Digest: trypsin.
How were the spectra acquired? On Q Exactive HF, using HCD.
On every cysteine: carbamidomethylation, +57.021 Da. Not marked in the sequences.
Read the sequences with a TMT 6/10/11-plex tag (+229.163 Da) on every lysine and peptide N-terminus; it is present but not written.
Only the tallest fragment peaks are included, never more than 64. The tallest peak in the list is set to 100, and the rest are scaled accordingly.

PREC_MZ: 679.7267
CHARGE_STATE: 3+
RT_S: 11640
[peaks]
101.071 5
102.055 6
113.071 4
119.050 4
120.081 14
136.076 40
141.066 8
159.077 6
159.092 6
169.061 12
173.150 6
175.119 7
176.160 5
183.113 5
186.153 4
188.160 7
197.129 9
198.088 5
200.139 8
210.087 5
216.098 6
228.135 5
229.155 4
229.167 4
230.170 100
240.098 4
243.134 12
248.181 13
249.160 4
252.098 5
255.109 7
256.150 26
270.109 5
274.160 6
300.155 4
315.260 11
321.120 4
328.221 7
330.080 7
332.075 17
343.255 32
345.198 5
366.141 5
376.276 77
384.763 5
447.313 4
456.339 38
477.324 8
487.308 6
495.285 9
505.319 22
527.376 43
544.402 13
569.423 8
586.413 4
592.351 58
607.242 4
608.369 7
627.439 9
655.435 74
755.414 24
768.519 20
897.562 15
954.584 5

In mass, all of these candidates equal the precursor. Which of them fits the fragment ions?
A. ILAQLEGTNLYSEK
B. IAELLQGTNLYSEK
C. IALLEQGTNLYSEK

Option A: ILAQLEGTNLYSEK. Matched b and y ions by option: 11 for A, 7 for B and 8 for C.

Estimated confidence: 99%
Fragment annotation:
y1 376.276
y2 505.319
y3 592.351
y4 755.414
b1 343.255
b2 456.339
b3 527.376
b4 655.435
b5 768.519
b6 897.562
b7 954.584
y2-H2O 487.308
a1 315.260
a4 627.439
GT-H2O internal 141.066
GT internal 159.077
TN-H2O internal 198.088
NL-CO internal 200.139
TN internal 216.098
NL internal 228.135
LE internal 243.134
LEG internal 300.155
immonium Q 101.071
immonium E 102.055
immonium Y 136.076
cleaved tag 230.170